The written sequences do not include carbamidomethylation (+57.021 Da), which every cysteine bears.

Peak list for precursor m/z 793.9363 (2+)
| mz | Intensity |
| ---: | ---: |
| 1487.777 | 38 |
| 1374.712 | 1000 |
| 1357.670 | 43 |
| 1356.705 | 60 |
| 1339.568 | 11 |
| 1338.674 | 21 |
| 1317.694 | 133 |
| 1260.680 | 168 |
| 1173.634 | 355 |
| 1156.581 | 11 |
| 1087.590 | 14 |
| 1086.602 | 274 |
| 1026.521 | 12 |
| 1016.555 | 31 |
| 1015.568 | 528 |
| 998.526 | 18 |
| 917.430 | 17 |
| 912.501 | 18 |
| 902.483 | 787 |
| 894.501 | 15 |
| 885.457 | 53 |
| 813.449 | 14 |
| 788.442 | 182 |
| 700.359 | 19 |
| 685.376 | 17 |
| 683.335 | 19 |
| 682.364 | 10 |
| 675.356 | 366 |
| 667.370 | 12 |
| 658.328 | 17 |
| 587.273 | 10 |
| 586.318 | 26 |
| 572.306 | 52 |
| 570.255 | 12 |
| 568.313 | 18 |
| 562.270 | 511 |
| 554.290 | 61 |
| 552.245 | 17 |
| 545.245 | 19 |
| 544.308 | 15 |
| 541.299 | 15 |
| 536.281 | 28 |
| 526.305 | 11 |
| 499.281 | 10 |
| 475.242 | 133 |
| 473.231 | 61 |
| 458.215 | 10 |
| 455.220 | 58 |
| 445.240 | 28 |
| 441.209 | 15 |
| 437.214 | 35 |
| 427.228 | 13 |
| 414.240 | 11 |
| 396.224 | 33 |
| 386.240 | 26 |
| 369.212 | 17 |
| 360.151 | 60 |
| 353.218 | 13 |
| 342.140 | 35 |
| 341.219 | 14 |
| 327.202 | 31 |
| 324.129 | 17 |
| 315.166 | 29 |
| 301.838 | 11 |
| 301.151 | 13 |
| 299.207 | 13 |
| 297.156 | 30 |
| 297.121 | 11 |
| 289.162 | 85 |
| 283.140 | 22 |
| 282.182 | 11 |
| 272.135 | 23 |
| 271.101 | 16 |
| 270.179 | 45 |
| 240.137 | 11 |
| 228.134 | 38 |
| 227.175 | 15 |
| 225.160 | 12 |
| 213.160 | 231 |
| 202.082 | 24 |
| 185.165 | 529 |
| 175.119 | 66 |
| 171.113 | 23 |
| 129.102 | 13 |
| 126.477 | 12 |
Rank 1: VLGGSSAINLLSWNR
Reliability: confident
Other possibilities: -
Modified residues: none
Elemental formula: C70H115N21O21
Theoretical neutral mass: 1585.8576 Da
Precursor error: +0.3 ppm
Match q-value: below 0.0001
Taxon: Sordaria macrospora
Observed mass: 1585.858 Da
Stretches of unproven order: none
Ions assigned: 175.12 y1, 289.16 y2, 475.24 y3, 562.27 y4, 675.36 y5, 788.44 y6, 902.48 y7, 1015.57 y8, 1086.60 y9, 1173.63 y10, 1260.68 y11, 1317.69 y12, 1374.71 y13, 1487.78 y14, 213.16 b2, 270.18 b3, 327.20 b4, 414.24 b5, 572.31 b7, 912.50 b10, 272.14 y2-NH3, 458.22 y3-NH3, 545.25 y4-NH3, 658.33 y5-NH3, 885.46 y7-NH3, 998.53 y8-NH3, 499.28 y8-H2O(2+), 1356.71 y13-H2O, 1357.67 y13-NH3, 396.22 b5-H2O, 554.29 b7-H2O, 667.37 b8-H2O, 894.50 b10-H2O, 185.17 a2, 299.21 a4, 386.24 a5, 544.31 a7, 171.11 LG internal, 202.08 GGS internal, 227.18 LL internal, 228.13 IN internal, 315.17 LGGS internal, 341.22 INL internal

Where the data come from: Sample organism: Sordaria macrospora. Experimental condition: strain: R19027 (wild type); genotype: wild type; genome: PRJNA391581; material: mycelium; time: 7 days; medium: BMM liquid medium; method: trypsin digestion, pH 8. Digestion: trypsin.